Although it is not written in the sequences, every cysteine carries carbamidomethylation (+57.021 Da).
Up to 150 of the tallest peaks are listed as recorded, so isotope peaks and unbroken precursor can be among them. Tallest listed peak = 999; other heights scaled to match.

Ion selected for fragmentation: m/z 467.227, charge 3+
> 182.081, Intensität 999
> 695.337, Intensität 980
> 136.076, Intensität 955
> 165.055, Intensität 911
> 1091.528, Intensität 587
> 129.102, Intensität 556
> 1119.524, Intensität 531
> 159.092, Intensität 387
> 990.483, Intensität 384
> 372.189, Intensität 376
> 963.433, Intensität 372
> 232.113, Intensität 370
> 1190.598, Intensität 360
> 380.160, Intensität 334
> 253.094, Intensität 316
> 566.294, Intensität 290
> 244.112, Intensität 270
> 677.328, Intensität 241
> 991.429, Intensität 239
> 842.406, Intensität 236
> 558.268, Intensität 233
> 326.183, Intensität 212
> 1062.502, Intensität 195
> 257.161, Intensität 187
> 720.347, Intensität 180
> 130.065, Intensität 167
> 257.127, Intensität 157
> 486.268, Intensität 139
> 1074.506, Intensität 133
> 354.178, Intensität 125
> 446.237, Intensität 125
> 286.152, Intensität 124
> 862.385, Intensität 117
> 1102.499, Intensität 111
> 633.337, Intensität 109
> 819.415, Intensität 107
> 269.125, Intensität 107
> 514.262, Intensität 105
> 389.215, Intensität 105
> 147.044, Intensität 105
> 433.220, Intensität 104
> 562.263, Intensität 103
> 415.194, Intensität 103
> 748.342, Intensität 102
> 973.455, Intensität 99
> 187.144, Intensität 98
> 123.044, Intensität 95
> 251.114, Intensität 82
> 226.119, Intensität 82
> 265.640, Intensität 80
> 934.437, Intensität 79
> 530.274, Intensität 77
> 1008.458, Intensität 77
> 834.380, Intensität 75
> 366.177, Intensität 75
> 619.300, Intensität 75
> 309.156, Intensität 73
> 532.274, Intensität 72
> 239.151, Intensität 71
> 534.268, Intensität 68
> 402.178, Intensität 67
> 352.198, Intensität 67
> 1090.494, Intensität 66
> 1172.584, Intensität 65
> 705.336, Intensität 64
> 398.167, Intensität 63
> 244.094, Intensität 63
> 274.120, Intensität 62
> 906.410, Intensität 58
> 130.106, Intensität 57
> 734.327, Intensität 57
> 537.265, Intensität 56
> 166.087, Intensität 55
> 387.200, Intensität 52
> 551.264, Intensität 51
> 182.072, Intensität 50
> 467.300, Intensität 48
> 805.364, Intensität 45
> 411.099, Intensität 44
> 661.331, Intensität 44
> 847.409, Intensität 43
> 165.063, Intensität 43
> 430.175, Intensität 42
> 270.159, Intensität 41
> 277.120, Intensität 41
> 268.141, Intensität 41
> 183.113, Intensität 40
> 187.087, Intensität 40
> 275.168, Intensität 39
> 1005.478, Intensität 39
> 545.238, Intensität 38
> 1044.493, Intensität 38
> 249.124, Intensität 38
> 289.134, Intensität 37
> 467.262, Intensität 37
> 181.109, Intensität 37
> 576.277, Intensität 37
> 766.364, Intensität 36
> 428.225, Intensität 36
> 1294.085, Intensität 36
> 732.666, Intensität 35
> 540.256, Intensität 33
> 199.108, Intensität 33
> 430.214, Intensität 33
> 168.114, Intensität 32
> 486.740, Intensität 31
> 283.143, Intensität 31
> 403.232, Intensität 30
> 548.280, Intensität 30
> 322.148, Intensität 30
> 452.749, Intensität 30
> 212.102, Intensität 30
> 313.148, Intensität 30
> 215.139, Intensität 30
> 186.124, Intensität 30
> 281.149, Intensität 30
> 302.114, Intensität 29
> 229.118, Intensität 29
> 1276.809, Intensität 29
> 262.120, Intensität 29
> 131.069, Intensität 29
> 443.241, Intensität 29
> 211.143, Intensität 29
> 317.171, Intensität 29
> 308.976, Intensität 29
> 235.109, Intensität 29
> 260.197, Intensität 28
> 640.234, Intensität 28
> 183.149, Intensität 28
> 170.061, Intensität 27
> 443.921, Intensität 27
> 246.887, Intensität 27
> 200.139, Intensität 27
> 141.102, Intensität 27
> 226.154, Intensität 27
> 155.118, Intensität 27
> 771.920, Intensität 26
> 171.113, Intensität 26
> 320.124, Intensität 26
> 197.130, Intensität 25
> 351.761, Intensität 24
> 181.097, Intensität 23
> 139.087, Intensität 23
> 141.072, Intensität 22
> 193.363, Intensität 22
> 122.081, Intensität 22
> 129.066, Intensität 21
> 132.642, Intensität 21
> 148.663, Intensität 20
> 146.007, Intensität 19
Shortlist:
1. KGADWFEREVY (confident, 99%)
Molecular formula: C65H90N16O19 | Calculated monoisotopic mass: 1398.6568 Da | Intensity explained: 45% | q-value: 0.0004 | Protein match: NADH dehydrogenase [ubiquinone] iron-sulfur protein 3, mitochondrial (nuo-2, Q86NC2) | Precursor neutral mass: 1398.659 Da | Stretches of unproven order: K1-G2
Peak identities: 182.081 = y1, 695.337 = y5, 136.076 = imm(Y), 1091.528 = a9, 1119.524 = b9, 159.092 = imm(W), 990.483 = b8, 372.189 = b4, 566.294 = y4, 677.328 = y5-H2O, 842.406 = y6, 558.268 = b5, 257.161 = b3, 354.178 = b4-H2O, 1102.499 = b9-NH3, 514.262 = internal-EREV, 433.220 = internal-FER, 562.263 = internal-FERE, 415.194 = internal-ERE, 973.455 = b8-NH3, 530.274 = a5, 834.380 = b7, 619.300 = internal-WFER, 239.151 = b3-H2O, 705.336 = b6, 244.094 = internal-GAD, 551.264 = b9-H2O++, 430.175 = internal-GADW, 540.256 = b5-H2O, 168.114 = b2-H2O, 486.740 = b8-H2O++, 548.280 = y4-H2O, 186.124 = b2, 281.149 = y2

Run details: Material from Caenorhabditis elegans was analysed. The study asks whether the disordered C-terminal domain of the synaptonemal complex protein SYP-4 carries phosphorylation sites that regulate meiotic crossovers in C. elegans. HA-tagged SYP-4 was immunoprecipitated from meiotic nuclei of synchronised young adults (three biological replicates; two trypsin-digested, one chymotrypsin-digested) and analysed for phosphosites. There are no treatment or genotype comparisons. enzyme=chymotrypsin.